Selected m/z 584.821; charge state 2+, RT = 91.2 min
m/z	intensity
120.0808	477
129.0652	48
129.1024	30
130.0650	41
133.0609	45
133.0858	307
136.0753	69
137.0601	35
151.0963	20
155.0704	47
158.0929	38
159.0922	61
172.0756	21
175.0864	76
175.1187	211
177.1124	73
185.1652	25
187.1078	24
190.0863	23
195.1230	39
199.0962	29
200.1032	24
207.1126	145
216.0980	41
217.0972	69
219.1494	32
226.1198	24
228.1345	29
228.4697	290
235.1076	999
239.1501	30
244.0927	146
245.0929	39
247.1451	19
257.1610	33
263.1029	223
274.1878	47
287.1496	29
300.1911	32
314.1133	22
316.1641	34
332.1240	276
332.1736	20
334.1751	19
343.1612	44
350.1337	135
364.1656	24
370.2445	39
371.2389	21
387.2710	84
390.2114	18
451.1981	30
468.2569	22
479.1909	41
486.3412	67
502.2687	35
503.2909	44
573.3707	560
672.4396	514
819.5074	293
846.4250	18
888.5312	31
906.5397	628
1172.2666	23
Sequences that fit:
- DFSFVSVLVR, 0.99
Theoretical neutral mass: 1167.6288 Da | Bonds covered: 8 of 9 | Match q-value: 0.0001 | From protein: Zinc finger protein 345 (ZNF345, Q14585) | Location: 70-79 | Organism: Homo sapiens | Residues the ladder does not order: D1-F2
Assignments: 120.0808 (immonium F); 158.0929 (y1-NH3); 175.1187 (y1); 187.1078 (int(VS)); 219.1494 (int(FV-CO)); 235.1076 (a2); 245.0929 (b2-H2O); 247.1451 (int(FV)); 257.1610 (y2-NH3); 263.1029 (b2); 274.1878 (y2); 300.1911 (int(SVL)); 316.1641 (int(SFV-H2O)); 332.1240 (b3-H2O); 334.1751 (int(SFV)); 350.1337 (b3); 370.2445 (y3-NH3); 387.2710 (y3); 479.1909 (b4-H2O); 486.3412 (y4); 573.3707 (y5); 672.4396 (y6); 819.5074 (y7); 888.5312 (y8-H2O); 906.5397 (y8)

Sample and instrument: The sample was obtained from Homo sapiens. Experimental condition: strain: HEK-293T; material: nuclear extract; extract: mNeonGreen-Trap immunoprecipitation. The proteins had been digested by trypsin. Which instrument and fragmentation? Orbitrap Exploris 480 and HCD.